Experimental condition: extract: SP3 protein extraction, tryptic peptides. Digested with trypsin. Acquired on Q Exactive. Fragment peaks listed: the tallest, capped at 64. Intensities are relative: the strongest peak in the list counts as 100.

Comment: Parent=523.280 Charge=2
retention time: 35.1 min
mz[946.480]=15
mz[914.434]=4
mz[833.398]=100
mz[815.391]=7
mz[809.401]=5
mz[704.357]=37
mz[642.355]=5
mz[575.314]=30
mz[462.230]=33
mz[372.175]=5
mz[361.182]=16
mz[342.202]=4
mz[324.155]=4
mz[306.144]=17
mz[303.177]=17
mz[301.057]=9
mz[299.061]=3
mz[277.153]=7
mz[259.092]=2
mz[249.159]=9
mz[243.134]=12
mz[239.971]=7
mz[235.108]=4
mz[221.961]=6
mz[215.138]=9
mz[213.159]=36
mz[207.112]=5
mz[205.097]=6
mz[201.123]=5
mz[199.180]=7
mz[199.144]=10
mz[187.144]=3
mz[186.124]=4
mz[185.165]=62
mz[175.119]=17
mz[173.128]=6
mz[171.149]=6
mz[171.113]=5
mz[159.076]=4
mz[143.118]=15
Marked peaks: 159.076 = int TG, 175.119 = y1, 185.165 = a2, 187.144 = int LT-CO, 213.159 = b2, 215.138 = int LT, 243.134 = int LE, 259.092 = int EE, 342.202 = b3, 361.182 = y3, 372.175 = int LEE, 462.230 = y4, 575.314 = y5, 704.357 = y6, 815.391 = y7-H2O, 833.398 = y7, 946.480 = y8
ID: VLEELTGQ(deam)R
Confidence: 95%
PTMs: deamidation on Q8 | Chemical formula: C44H76N12O17 | Share of listed intensity explained: 70% | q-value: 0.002 | Neutral mass: 1044.545 Da